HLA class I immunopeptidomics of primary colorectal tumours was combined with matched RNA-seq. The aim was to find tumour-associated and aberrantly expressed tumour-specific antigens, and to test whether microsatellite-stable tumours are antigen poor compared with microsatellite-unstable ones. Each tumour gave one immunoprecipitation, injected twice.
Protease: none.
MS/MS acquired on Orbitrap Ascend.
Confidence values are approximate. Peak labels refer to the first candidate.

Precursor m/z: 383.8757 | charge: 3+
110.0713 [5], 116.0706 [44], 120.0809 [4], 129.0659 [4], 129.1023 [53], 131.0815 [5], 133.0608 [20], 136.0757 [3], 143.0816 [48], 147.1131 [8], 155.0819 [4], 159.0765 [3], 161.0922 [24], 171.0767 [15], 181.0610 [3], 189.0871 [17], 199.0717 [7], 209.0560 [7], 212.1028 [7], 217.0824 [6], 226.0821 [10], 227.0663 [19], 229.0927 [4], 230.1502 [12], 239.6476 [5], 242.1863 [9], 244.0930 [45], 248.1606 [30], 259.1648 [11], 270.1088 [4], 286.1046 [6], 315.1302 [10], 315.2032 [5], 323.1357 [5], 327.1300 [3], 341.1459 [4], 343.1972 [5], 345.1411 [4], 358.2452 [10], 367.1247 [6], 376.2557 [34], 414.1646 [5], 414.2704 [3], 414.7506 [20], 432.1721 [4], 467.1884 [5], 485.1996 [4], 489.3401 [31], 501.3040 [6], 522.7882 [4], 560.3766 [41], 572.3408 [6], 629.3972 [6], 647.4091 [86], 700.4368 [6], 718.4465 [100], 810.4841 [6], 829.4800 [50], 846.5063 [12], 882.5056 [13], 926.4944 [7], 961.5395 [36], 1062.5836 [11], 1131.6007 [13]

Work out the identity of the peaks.
147.1131 [y(1)], 248.1606 [y(2)], 376.2557 [y(3)], 489.3401 [y(4)], 560.3766 [y(5)], 647.4091 [y(6)], 718.4465 [y(7)], 846.5063 [y(8)], 961.5395 [y(9)], 1062.5836 [y(10)], 189.0871 [b(2)], 432.1721 [b(4)], 129.1023 [y(1)-18], 230.1502 [y(2)-18], 116.0706 [y(2)-17^2+], 358.2452 [y(3)-18], 629.3972 [y(6)-18], 315.2032 [y(6)-18^2+], 700.4368 [y(7)-18], 829.4800 [y(8)-17], 414.7506 [y(8)-18^2+], 522.7882 [y(10)-18^2+], 171.0767 [b(2)-18], 286.1046 [b(3)-18], 414.1646 [b(4)-18], 485.1996 [b(5)-18], 161.0922 [a(2)], 131.0815 [int. AS-28], 159.0765 [int. AS], 199.0717 [int. TD-18], 217.0824 [int. TD], 242.1863 [int. IK], 244.0930 [int. DQ], 315.1302 [int. DQA], 327.1300 [int. TDQ-18], 343.1972 [int. ASAI], 345.1411 [int. TDQ], 414.2704 [int. AIKT]

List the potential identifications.
STDQASAIKTK, very high